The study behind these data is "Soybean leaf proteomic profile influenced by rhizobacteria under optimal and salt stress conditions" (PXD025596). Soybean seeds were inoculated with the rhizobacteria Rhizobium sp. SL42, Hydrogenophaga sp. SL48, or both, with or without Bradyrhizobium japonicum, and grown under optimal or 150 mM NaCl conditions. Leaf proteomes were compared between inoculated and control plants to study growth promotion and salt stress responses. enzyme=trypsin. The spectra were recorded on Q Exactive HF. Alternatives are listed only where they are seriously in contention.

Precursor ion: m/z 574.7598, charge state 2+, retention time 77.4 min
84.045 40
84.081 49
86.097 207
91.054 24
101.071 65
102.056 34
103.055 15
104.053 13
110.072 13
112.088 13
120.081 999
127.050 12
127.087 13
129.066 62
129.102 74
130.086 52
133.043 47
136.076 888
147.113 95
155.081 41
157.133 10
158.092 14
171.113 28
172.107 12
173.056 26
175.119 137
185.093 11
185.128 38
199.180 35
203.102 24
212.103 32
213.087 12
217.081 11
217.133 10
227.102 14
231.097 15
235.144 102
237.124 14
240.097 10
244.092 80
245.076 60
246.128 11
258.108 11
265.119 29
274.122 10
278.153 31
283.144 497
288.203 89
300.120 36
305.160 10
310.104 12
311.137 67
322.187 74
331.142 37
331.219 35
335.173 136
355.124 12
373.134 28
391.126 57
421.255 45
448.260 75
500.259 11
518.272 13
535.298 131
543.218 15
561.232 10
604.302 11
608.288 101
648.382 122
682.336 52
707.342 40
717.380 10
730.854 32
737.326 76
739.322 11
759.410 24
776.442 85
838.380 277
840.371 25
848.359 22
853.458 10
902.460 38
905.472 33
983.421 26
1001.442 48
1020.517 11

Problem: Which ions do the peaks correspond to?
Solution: 120.081 imm. F, 136.076 imm. Y, 283.144 a2, 838.380 y7, 86.097 imm. L/I, 335.173 y3, 608.288 y5, 147.113 y1, 737.326 y6, 448.260 y4, 129.102 y1-H2O, 311.137 b2, 391.126 int(TEC(cam)), 130.086 y1-NH3, 84.081 imm. K-NH3, 1001.442 y8, 133.043 imm. C(cam), 84.045 imm. E-H2O, 331.142 int(C(cam)LG), 102.056 imm. E, 278.153 y2, 265.119 int(YT), 171.113 int(LG), 983.421 y8-H2O, 203.102 int(TE-CO), 231.097 int(TE), 237.124 int(YT-CO), 104.053 imm. M, 213.087 int(TE-H2O), 246.128 int(C(cam)L-CO), 274.122 int(C(cam)L)

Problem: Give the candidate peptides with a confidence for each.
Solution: FYTEC(cam)LGMK (firm)
Apparently also in the isolation window: AGDEQLNVFR (2+), giving 129.066 b2, 175.119 y1, 244.092 b3, 322.187 y2, 373.134 b4, 421.255 y3, 535.298 y4, 648.382 y5, 776.442 y6